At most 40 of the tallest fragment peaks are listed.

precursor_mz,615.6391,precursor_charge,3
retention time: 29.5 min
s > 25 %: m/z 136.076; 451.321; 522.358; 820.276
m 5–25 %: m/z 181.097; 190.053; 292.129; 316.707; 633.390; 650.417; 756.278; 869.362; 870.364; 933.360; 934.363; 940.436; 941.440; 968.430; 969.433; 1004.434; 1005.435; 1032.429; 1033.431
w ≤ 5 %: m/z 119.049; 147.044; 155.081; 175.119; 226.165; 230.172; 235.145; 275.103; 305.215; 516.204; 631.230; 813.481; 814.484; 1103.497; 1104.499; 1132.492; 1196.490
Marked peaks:
451.321 → y1 +K(tmtpro)
226.165 → y1^2
522.358 → y2 +A
650.417 → y3 +Q
813.481 → y4 +Y
190.053 → b1 +(ac)-M(ox)
820.276 → b6
933.360 → b7 +L
1032.429 → b8 +V
633.390 → y3-NH3
756.278 → b6-CH4SO
869.362 → b7-CH4SO
968.430 → b8-CH4SO
1004.434 → a8
292.129 → internal YQ
516.204 → internal DDRE
136.076 → Imm-Y
305.215 → cleaved tag
870.364 → b7-CH4SO+i
934.363 → b7+i
969.433 → b8-CH4SO+i
1005.435 → a8+i
Proposed peptides:
1. (ac)-M(ox)DDREDLVYQAK(tmtpro) - 99%
Modified residues: acetylation on the N-terminus, oxidation on M1 and a TMTpro tag on K12
Chemical formula: C72[13C]7H126N18[15N]2O28S
Calculated monoisotopic mass: 1843.8947 Da
Share of listed intensity explained: 80%
Organism: Homo sapiens
Order not fixed by the main ion series: D2-D6

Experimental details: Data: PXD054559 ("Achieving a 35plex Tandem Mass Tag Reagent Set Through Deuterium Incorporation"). Material from Homo sapiens was analysed. Sample details: material: cells. Protease: trypsin. Precursor fragmentation: HCD.